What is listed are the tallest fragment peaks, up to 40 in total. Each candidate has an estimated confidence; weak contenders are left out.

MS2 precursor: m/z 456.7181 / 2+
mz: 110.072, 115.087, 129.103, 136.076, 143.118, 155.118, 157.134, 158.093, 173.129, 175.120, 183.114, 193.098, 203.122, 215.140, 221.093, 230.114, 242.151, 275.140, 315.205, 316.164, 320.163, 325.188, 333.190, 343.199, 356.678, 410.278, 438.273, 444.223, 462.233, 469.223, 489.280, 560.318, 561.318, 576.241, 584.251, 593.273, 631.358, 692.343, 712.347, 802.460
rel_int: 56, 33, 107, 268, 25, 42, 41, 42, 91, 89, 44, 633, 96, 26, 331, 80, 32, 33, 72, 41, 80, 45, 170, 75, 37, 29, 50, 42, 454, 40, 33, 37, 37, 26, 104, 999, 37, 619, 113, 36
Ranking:
#1 GYVMETGR - 0.99
Monoisotopic mass: 911.4171 Da
Precursor error: +5.0 ppm
Backbone bonds with an ion: 5 of 7
From protein: High-affinity branched-chain amino acid ABC transporter ATP-binding protein (DVU_0551, Q72EM6)
Protein's organism: Nitratidesulfovibrio vulgaris
Residues the ladder does not order: G1-Y2, T6-G7
Peaks accounted for:
136.076	imm. Y
158.093	y1-NH3
175.120	y1
193.098	a2
221.093	b2
316.164	y3-NH3
320.163	b3
333.190	y3
444.223	y4-H2O
462.233	y4
593.273	y5
692.343	y6

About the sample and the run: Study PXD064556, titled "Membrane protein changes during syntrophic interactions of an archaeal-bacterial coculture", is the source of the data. The study's record names Nitratidesulfovibrio vulgaris str. Hildenborough and Methanococcus maripaludis S2. Sample conditions: material: whole cells; medium: CCMA medium, anaerobic, 37 °C; time: stationary phase. The proteins underwent trypsin digestion. MS/MS on Orbitrap Exploris 480, fragmentation by HCD.